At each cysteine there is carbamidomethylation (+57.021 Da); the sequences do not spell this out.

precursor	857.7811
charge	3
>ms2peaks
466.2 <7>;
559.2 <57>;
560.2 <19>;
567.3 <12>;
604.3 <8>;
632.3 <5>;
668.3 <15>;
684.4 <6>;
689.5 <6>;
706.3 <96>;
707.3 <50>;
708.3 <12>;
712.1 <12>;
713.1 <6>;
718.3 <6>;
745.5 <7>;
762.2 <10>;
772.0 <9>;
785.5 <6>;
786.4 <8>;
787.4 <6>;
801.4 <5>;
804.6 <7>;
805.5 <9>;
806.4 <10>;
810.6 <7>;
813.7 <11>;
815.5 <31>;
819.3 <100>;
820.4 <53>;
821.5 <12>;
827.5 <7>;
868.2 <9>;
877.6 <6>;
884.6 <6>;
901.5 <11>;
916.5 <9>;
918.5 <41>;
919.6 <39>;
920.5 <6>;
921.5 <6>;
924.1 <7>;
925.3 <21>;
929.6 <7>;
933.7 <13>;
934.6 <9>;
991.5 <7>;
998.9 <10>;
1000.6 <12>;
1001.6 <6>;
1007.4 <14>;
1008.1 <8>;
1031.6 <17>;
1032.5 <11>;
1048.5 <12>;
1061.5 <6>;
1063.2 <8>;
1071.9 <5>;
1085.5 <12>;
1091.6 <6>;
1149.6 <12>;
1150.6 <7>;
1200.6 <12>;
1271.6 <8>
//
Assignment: SKLQSYVNAGTPMYLVIFPEGTR
P(correct): 0.99
Elemental formula: C117H183N29O34S | Calculated mass: 2570.3203 Da | Precursor mass error: +0.5 ppm | Backbone bonds with an ion: 10 of 22 | Order not shown by the fragments: S1-V7, N8-A9, P12-M13, P19-R23
Peaks accounted for: 559.2 -> y5 | 560.2 -> y5 iso1 | 689.5 -> b13^2 | 706.3 -> y6 | 712.1 -> y12^2 | 801.4 -> y7-18 | 806.4 -> b7 | 819.3 -> y7 | 820.4 -> y7 iso1 | 827.5 -> b15^2 | 901.5 -> y8-17 | 918.5 -> y8 | 933.7 -> b17^2 | 991.5 -> b9 | 1007.4 -> b18^2 | 1031.6 -> y9 | 1032.5 -> y9 iso1 | 1048.5 -> b10 | 1149.6 -> b11 | 1150.6 -> b11 iso1

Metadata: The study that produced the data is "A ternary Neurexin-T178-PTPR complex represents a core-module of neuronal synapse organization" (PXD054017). Species in the dataset: Mus musculus and Rattus norvegicus. Sample conditions: material: brain membrane fraction; treatment: affinity purification with anti-NRX1A; method: Orbitrap Elite, CID top10. Proteolysis: trypsin. Expect fragment mass errors of up to 0.5 m/z.